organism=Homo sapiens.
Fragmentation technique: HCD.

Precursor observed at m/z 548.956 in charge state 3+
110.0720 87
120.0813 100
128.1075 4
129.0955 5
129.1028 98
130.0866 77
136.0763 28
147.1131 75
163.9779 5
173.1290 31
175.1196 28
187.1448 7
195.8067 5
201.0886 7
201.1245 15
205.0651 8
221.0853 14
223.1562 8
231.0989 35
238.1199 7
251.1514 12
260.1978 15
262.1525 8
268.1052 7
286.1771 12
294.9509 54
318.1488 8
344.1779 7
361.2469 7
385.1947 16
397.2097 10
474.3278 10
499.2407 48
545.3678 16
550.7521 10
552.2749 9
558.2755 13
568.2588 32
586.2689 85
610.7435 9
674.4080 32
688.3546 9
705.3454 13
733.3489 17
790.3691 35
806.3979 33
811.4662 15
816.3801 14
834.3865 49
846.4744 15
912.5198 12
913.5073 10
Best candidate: RGGNNSFTHEALTLK, 99%
Molecular formula: C70H113N23O23
Theoretical neutral mass: 1643.8380 Da
Source protein: Signal recognition particle receptor subunit alpha (SRPRA, P08240)
Observed mass: 1643.846 Da
Order not fixed by the main ion series: R1-N4
Peak labels:
120.0813 → immonium F
129.1028 → y1-H2O
110.0720 → immonium H
586.2689 → b6
130.0866 → y1-NH3
147.1131 → y1
834.3865 → b8
499.2407 → b5
806.3979 → a8
568.2588 → b6-H2O
674.4080 → y6
733.3489 → b7
385.1947 → b4
545.3678 → y5
811.4662 → y7
260.1978 → y2
816.3801 → b8-H2O
558.2755 → a6
705.3454 → a7
286.1771 → internal ALT
912.5198 → y8
474.3278 → y4
550.7521 → b10^2
361.2469 → y3
201.0886 → internal EA